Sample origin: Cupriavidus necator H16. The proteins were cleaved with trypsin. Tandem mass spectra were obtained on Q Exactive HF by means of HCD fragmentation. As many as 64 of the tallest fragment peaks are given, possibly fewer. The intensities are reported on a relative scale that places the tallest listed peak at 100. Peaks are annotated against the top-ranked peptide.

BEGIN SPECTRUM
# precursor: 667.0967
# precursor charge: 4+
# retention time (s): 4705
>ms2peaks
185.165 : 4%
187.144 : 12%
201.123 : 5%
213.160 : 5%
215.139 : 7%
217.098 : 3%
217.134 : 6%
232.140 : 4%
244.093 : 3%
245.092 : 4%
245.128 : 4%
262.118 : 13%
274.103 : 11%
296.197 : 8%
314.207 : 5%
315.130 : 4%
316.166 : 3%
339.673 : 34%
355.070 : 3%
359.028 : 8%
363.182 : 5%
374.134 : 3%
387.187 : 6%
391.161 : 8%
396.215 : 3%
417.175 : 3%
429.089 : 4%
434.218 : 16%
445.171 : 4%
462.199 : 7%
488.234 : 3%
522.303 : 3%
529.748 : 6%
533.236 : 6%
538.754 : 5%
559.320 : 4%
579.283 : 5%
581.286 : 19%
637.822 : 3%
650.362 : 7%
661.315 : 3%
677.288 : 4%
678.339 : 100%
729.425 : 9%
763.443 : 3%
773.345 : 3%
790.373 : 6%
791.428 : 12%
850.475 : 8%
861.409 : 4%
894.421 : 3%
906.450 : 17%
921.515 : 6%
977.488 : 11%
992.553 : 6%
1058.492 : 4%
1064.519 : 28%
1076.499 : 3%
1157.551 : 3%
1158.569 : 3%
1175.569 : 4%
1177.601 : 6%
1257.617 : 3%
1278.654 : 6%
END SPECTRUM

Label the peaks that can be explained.
* 185.17 = int. VL-CO
* 187.14 = int. LT-CO
* 201.12 = int. TV
* 213.16 = int. VL
* 215.14 = int. LT
* 217.13 = int. PF-CO
* 232.14 = y2
* 244.09 = int. NE
* 245.09 = b2-NH3
* 245.13 = int. PF
* 262.12 = b2
* 274.10 = int. SAD
* 296.20 = int. VLT-H2O
* 314.21 = int. VLT
* 315.13 = int. NEA
* 316.17 = int. PFA
* 339.67 = y6^2+
* 363.18 = y3
* 374.13 = b3-NH3
* 387.19 = int. ISAD
* 391.16 = b3
* 396.22 = y7^2+
* 434.22 = y4
* 445.17 = b4-NH3
* 462.20 = b4
* 533.24 = b5
* 581.29 = y5
* 661.32 = y6-NH3
* 677.29 = b7
* 678.34 = y6
* 773.35 = b8-NH3
* 790.37 = b8
* 791.43 = y7
* 861.41 = b9
* 906.45 = y8
* 977.49 = y9
* 1058.49 = b11-H2O
* 1064.52 = y10
* 1076.50 = b11
* 1157.55 = b12-H2O
* 1175.57 = b12
* 1177.60 = y11
* 1257.62 = b13-NH3
* 1278.65 = y12

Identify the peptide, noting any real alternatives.
FNEAASGLANTVVLTISADLPFAMGR (confidence 99%)
Likely interfering peptide: TTSTVFQELAASIQAYLR (3+), giving y4 522.30, y5 650.36, y6 763.44, y7 850.48, b8 894.42, y8 921.52, y9 992.55